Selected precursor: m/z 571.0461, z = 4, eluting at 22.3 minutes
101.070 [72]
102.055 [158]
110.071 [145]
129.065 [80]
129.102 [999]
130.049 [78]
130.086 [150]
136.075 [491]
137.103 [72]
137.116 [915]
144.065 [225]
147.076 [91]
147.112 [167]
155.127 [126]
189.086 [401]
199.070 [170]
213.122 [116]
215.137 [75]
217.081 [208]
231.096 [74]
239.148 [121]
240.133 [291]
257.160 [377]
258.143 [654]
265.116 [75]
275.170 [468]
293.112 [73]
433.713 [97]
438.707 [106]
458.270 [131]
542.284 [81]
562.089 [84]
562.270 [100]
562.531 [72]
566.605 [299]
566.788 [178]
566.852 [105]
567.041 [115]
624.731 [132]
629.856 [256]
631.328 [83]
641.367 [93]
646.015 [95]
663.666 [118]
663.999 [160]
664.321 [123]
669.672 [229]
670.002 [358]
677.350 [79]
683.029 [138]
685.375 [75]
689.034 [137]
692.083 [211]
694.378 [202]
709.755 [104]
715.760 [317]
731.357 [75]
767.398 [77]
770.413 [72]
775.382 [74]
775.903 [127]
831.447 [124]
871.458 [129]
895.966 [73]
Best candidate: DTEKEKYEITEQRKIDQK
Estimated probability: 99%
Lower-ranked matches: n/a
Molecular formula: C97H161N27O36; From protein: Large ribosomal subunit protein eL6 (RPL6, Q02878); Position in protein: 234-251; Protein's organism: Homo sapiens; Order not shown by the fragments: K4-K6, I9-E11, Q12-I15
What each peak is: 147.112 -> y1, 275.170 -> y2, 458.270 -> y7++, 629.856 -> y10++, 694.378 -> y11++, 775.903 -> y12++, 646.015 -> y15+++, 689.034 -> y16+++, 542.284 -> y17++++, 217.081 -> b2, 731.357 -> b6, 631.328 -> b15+++, 669.672 -> b16+++, 129.102 -> y1-H2O, 130.086 -> y1-NH3, 257.160 -> y2-H2O, 258.143 -> y2-NH3, 685.375 -> y11-H2O++, 767.398 -> y12-NH3++, 831.447 -> y13-NH3++, 895.966 -> y14-NH3++, 199.070 -> b2-H2O, 438.707 -> b7-H2O++, 189.086 -> a2, 566.788 -> precursor-NH3++++, 101.070 -> Q immonium, 102.055 -> E immonium, 136.075 -> Y immonium, 567.041 -> precursor-NH3++++ 13C, 670.002 -> b16+++ 13C

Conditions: The sample is from Homo sapiens. The sample: material: cell lysate; method: SILAC, Q Exactive; silac pair: MCF-10A vs MCF-7. Acquired with HCD fragmentation.